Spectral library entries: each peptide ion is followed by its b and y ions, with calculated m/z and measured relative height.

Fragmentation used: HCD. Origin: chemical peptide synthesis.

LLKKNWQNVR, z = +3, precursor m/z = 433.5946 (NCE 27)
[
  Masse 175.119 Int. 30 = y(1)
  Masse 227.175 Int. 7 = b(2)
  Masse 242.186 Int. 5 = b(4)(2+)
  Masse 274.187 Int. 4 = y(2)
  Masse 388.230 Int. 14 = y(3)
  Masse 472.757 Int. 25 = y(7)(2+)
  Masse 516.289 Int. 9 = y(4)
  Masse 536.804 Int. 100 = y(8)(2+)
  Masse 593.346 Int. 61 = y(9)(2+)
  Masse 702.368 Int. 7 = y(5)
  Masse 816.411 Int. 25 = y(6)
  Masse 944.506 Int. 15 = y(7)
]

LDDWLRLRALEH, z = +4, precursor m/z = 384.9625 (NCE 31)
[
  Masse 156.077 Int. 38 = y(1)
  Masse 229.118 Int. 2 = b(2)
  Masse 285.119 Int. 2 = y(2)
  Masse 369.716 Int. 1 = y(6)(2+)
  Masse 398.568 Int. 41 = y(9)(3+)
  Masse 436.911 Int. 32 = y(10)(3+)
  Masse 469.241 Int. 9 = y(4)
  Masse 475.253 Int. 100 = y(11)(3+)
  Masse 504.309 Int. 3 = y(8)(2+)
  Masse 570.320 Int. 6 = b(9)(2+)
  Masse 597.349 Int. 3 = y(9)(2+)
  Masse 654.862 Int. 2 = y(10)(2+)
]

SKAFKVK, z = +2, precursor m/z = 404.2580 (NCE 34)
[
  Masse 147.113 Int. 30 = y(1)
  Masse 216.134 Int. 26 = b(2)
  Masse 246.181 Int. 27 = y(2)
  Masse 287.171 Int. 11 = b(3)
  Masse 360.742 Int. 9 = y(6)(2+)
  Masse 374.276 Int. 22 = y(3)
  Masse 434.240 Int. 5 = b(4)
  Masse 521.345 Int. 29 = y(4)
  Masse 562.335 Int. 5 = b(5)
  Masse 592.382 Int. 100 = y(5)
  Masse 661.403 Int. 3 = b(6)
  Masse 720.477 Int. 3 = y(6)
]

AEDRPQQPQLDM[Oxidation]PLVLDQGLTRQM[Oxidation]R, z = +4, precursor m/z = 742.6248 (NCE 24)
[
  Masse 175.119 Int. 3 = y(1)
  Masse 201.087 Int. 9 = b(2)
  Masse 349.167 Int. 3 = b(6)(2+)
  Masse 413.196 Int. 34 = b(7)(2+)
  Masse 461.723 Int. 6 = b(8)(2+)
  Masse 472.215 Int. 9 = b(4)
  Masse 503.267 Int. 9 = y(8)(2+)
  Masse 514.952 Int. 17 = y(13)(3+)
  Masse 525.752 Int. 34 = b(9)(2+)
  Masse 563.964 Int. 9 = y(14)(3+)
  Masse 582.294 Int. 23 = b(10)(2+)
  Masse 617.322 Int. 11 = y(10)(2+)
  Masse 639.807 Int. 17 = b(11)(2+)
  Masse 640.001 Int. 6 = y(16)(3+)
  Masse 666.856 Int. 14 = y(11)(2+)
  Masse 697.326 Int. 17 = b(6)
  Masse 713.325 Int. 26 = b(12)(2+)
  Masse 715.038 Int. 66 = y(18)(3+)
  Masse 723.398 Int. 9 = y(12)(2+)
  Masse 771.925 Int. 100 = y(13)(2+)
  Masse 818.393 Int. 3 = b(14)(2+)
  Masse 825.385 Int. 74 = b(7)
  Masse 845.442 Int. 20 = y(14)(2+)
  Masse 902.956 Int. 46 = y(15)(2+)
  Masse 923.137 Int. 9 = y(23)(3+)
  Masse 959.498 Int. 34 = y(16)(2+)
  Masse 1023.527 Int. 6 = y(17)(2+)
  Masse 1050.496 Int. 11 = b(9)
  Masse 1072.054 Int. 29 = y(18)(2+)
  Masse 1163.580 Int. 6 = b(10)
  Masse 1278.607 Int. 3 = b(11)
  Masse 1425.643 Int. 3 = b(12)
]

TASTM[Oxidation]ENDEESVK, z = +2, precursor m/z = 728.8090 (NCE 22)
[
  Masse 147.113 Int. 9 = y(1)
  Masse 173.092 Int. 18 = b(2)
  Masse 260.124 Int. 9 = b(3)
  Masse 333.213 Int. 9 = y(3)
  Masse 462.256 Int. 5 = y(4)
  Masse 508.207 Int. 5 = b(5)
  Masse 548.727 Int. 9 = y(9)(2+)
  Masse 599.251 Int. 23 = y(10)(2+)
  Masse 642.767 Int. 100 = y(11)(2+)
  Masse 678.285 Int. 9 = y(12)(2+)
  Masse 706.325 Int. 5 = y(6)
  Masse 820.368 Int. 14 = y(7)
  Masse 949.411 Int. 18 = y(8)
  Masse 1096.446 Int. 14 = y(9)
  Masse 1197.494 Int. 9 = y(10)
  Masse 1284.526 Int. 14 = y(11)
]

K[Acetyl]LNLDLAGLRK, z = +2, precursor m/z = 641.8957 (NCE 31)
[
  Masse 147.113 Int. 2 = y(1)
  Masse 284.197 Int. 33 = b(2)
  Masse 303.214 Int. 6 = y(2)
  Masse 398.240 Int. 31 = b(3)
  Masse 416.298 Int. 1 = y(3)
  Masse 473.319 Int. 19 = y(4)
  Masse 500.301 Int. 10 = y(9)(2+)
  Masse 511.324 Int. 11 = b(4)
  Masse 544.357 Int. 21 = y(5)
  Masse 556.843 Int. 7 = y(10)(2+)
  Masse 568.843 Int. 2 = b(10)(2+)
  Masse 626.351 Int. 11 = b(5)
  Masse 657.441 Int. 36 = y(6)
  Masse 739.435 Int. 2 = b(6)
  Masse 772.468 Int. 43 = y(7)
  Masse 810.472 Int. 2 = b(7)
  Masse 885.552 Int. 29 = y(8)
  Masse 999.595 Int. 100 = y(9)
  Masse 1112.679 Int. 19 = y(10)
  Masse 1136.679 Int. 2 = b(10)
]

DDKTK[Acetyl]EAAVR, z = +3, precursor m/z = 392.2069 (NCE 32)
[
  Masse 175.119 Int. 73 = y(1)
  Masse 231.061 Int. 4 = b(2)
  Masse 274.187 Int. 35 = y(2)
  Masse 345.224 Int. 88 = y(3)
  Masse 358.208 Int. 4 = y(6)(2+)
  Masse 359.156 Int. 5 = b(3)
  Masse 408.732 Int. 4 = y(7)(2+)
  Masse 416.262 Int. 100 = y(4)
  Masse 460.204 Int. 14 = b(4)
  Masse 472.780 Int. 21 = y(8)(2+)
  Masse 530.293 Int. 14 = y(9)(2+)
  Masse 545.304 Int. 62 = y(5)
  Masse 630.309 Int. 7 = b(5)
  Masse 715.410 Int. 21 = y(6)
  Masse 759.352 Int. 4 = b(6)
  Masse 816.457 Int. 28 = y(7)
]

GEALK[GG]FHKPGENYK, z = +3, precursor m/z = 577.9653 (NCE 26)
[
  Masse 147.113 Int. 4 = y(1)
  Masse 187.071 Int. 34 = b(2)
  Masse 258.108 Int. 19 = b(3)
  Masse 310.176 Int. 1 = y(2)
  Masse 354.172 Int. 7 = y(6)(2+)
  Masse 371.193 Int. 3 = b(4)
  Masse 418.219 Int. 9 = y(7)(2+)
  Masse 424.219 Int. 2 = y(3)
  Masse 486.749 Int. 5 = y(8)(2+)
  Masse 513.280 Int. 13 = b(8)(2+)
  Masse 560.283 Int. 16 = y(9)(2+)
  Masse 610.283 Int. 1 = y(5)
  Masse 613.330 Int. 5 = b(5)
  Masse 654.838 Int. 1 = b(11)(2+)
  Masse 681.352 Int. 42 = y(10)(2+)
  Masse 707.336 Int. 43 = y(6)
  Masse 711.860 Int. 2 = b(12)(2+)
  Masse 737.894 Int. 42 = y(11)(2+)
  Masse 760.399 Int. 1 = b(6)
  Masse 773.412 Int. 100 = y(12)(2+)
  Masse 793.392 Int. 4 = b(13)(2+)
  Masse 835.431 Int. 4 = y(7)
  Masse 897.458 Int. 4 = b(7)
  Masse 972.490 Int. 2 = y(8)
  Masse 1025.553 Int. 1 = b(8)
  Masse 1119.558 Int. 2 = y(9)
]

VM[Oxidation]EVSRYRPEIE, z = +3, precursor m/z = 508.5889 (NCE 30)
[
  Masse 148.060 Int. 18 = y(1)
  Masse 247.111 Int. 5 = b(2)
  Masse 261.145 Int. 2 = y(2)
  Masse 376.154 Int. 2 = b(3)
  Masse 525.272 Int. 4 = y(8)(2+)
  Masse 574.807 Int. 13 = y(9)(2+)
  Masse 632.311 Int. 13 = b(10)(2+)
  Masse 639.328 Int. 100 = y(10)(2+)
  Masse 643.341 Int. 1 = y(5)
  Masse 688.853 Int. 6 = b(11)(2+)
  Masse 712.846 Int. 94 = y(11)(2+)
  Masse 718.355 Int. 2 = b(6)
  Masse 806.404 Int. 2 = y(6)
]